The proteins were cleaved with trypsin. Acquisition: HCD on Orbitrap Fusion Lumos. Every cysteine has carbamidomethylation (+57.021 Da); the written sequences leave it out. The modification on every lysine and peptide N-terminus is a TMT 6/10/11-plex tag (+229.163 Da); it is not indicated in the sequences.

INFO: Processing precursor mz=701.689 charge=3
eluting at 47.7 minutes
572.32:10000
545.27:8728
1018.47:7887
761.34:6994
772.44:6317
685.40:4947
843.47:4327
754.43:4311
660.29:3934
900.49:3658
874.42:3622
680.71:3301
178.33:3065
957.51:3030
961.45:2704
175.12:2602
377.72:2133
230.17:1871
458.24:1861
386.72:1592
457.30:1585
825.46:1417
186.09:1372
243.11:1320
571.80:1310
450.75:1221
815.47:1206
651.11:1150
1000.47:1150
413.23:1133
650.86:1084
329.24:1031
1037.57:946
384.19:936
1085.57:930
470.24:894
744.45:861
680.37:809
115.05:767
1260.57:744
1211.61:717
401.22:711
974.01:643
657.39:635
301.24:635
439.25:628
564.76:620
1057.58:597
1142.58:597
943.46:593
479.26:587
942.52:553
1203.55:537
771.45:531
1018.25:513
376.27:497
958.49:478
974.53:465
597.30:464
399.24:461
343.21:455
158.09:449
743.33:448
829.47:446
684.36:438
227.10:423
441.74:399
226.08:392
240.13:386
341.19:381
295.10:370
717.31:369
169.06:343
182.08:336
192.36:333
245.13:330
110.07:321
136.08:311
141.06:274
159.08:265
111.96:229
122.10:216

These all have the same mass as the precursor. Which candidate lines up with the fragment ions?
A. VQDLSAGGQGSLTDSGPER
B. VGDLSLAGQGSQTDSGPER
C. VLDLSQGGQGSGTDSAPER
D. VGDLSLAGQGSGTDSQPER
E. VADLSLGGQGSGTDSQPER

A
b and y ions matched: 20 for A, 7 for B, 4 for C, 3 for D and 3 for E.

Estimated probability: 99%
Annotation: 115.05 = int. GG, 141.06 = int. SA-H2O, 158.09 = y1-NH3+, 159.08 = int. SA, 175.12 = y1+, 186.09 = int. GQ, 230.17 = whole tag, 243.11 = int. GGQ, 301.24 = a1+, 329.24 = b1+, 384.19 = y3-NH3+, 401.22 = y3+, 457.30 = b2+, 458.24 = y4+, 545.27 = y5+, 564.76 = y11-H2O++, 572.32 = b3+, 660.29 = y6+, 685.40 = b4+, 743.33 = y7-H2O+, 754.43 = b5-H2O+, 761.34 = y7+, 772.44 = b5+, 825.46 = b6-H2O+, 843.47 = b6+, 874.42 = y8+, 900.49 = b7+, 957.51 = b8+, 961.45 = y9+, 1000.47 = y10-H2O+, 1018.47 = y10+, 1057.58 = a9+, 1085.57 = b9+, 1203.55 = y12+, 1211.61 = b11-H2O+, 1260.57 = y13+